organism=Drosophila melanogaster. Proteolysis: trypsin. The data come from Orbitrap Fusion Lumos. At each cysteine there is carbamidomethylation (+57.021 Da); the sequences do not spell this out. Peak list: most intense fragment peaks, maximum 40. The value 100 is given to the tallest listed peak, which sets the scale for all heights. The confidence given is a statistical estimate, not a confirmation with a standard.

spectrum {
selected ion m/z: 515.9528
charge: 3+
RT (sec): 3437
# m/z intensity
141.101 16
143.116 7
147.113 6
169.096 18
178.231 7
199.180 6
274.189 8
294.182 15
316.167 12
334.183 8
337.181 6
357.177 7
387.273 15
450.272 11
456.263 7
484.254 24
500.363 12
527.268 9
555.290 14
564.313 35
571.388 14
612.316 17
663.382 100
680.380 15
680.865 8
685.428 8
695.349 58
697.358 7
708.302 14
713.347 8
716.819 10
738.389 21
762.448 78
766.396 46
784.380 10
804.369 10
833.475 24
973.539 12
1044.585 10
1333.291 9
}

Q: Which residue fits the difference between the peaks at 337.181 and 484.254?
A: Delta = 147.073; match: phenylalanine (F) (residue mass 147.068).

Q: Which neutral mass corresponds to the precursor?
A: 1544.837 Da, calculated as (m/z − 1.00728) × 3.

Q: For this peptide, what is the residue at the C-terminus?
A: Residue: lysine (K).

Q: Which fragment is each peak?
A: 147.11 [y1 +K] | 294.18 [y2 +F] | 450.27 [y4 +GV] | 564.31 [y5 +N] | 663.38 [y6 +V] | 762.45 [y7 +V] | 833.48 [y8 +A] | 169.10 [b2 +PA] | 337.18 [b4 +PA] | 484.25 [b5 +F] | 555.29 [b6 +A] | 612.32 [b7 +G] | 973.54 [y10-H2O] | 1044.59 [y11-H2O] | 680.38 [y14-H2O++] | 680.87 [y14-NH3++] | 695.35 [b8-H2O] | 766.40 [b9-H2O] | 141.10 [a2] | 316.17 [internal PAF]

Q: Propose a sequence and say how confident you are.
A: PAPAFAGTAVVNGVFK [secure]

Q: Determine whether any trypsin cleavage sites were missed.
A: The peptide contains none.